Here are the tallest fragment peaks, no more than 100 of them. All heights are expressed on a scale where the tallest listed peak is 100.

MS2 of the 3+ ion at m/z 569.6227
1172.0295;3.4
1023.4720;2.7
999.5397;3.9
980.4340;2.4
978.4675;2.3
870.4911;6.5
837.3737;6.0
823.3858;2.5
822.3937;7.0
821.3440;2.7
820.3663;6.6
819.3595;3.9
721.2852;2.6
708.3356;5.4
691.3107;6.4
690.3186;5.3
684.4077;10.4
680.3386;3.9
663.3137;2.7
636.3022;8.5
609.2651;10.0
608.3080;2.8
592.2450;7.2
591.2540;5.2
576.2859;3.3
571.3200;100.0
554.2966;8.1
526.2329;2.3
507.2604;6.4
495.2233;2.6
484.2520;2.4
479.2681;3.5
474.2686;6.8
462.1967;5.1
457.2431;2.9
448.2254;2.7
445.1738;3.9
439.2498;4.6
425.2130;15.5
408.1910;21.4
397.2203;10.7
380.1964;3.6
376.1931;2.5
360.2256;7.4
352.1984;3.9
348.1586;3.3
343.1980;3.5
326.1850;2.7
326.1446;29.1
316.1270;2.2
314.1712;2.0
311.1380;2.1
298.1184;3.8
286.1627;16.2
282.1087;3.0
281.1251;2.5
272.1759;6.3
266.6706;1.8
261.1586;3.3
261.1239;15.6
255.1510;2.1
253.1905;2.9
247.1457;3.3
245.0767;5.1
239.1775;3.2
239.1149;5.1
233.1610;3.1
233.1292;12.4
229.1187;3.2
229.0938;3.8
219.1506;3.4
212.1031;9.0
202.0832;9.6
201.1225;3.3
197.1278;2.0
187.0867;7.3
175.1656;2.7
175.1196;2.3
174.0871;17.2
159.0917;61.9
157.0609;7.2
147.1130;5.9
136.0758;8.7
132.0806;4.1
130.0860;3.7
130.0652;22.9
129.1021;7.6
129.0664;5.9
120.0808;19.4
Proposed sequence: NSPYFVEWIPNNVK (high, 99%)
Modified residues: none
Elemental formula: C81H115N19O22
Monoisotopic mass: 1705.8464 Da
Matched intensity: 77%
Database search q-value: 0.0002
Neutral mass: 1705.846 Da
Order not fixed by the main ion series: N1-S2, P3-Y4, N12-V13
Peak identities:
imm F: 120.08
y1-H2O: 129.10
y1-NH3: 130.09
imm Y: 136.08
y1: 147.11
imm W: 159.09
a2: 174.09
internal VE-CO: 201.12
b2: 202.08
internal PN: 212.10
internal FV-CO: 219.15
internal NN: 229.09
internal VE: 229.12
internal PY-CO: 233.13
internal FV: 247.15
internal PY: 261.12
b3-H2O: 281.13
b3-NH3: 282.11
y5^2: 286.16
internal EW-H2O: 298.12
internal YF: 311.14
internal EW: 316.13
internal PNN: 326.14
y3-NH3: 343.20
internal SPY: 348.16
y3: 360.23
internal PYF: 408.19
internal PNNV: 425.21
b4-NH3: 445.17
y4-NH3: 457.24
b4: 462.20
y4: 474.27
internal SPYF: 495.22
internal PYFV: 507.26
y5-NH3: 554.30
y5: 571.32
b5-H2O: 591.25
b5-NH3: 592.25
b5: 609.27
internal PYFVE: 636.30
a6: 680.34
y6: 684.41
b6-H2O: 690.32
b6-NH3: 691.31
b6: 708.34
b7-H2O: 819.36
b7-NH3: 820.37
b7: 837.37
y7: 870.49
y8: 999.54
b8: 1023.47

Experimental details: Proteins were digested with trypsin. The measurements were made on Q Exactive HF.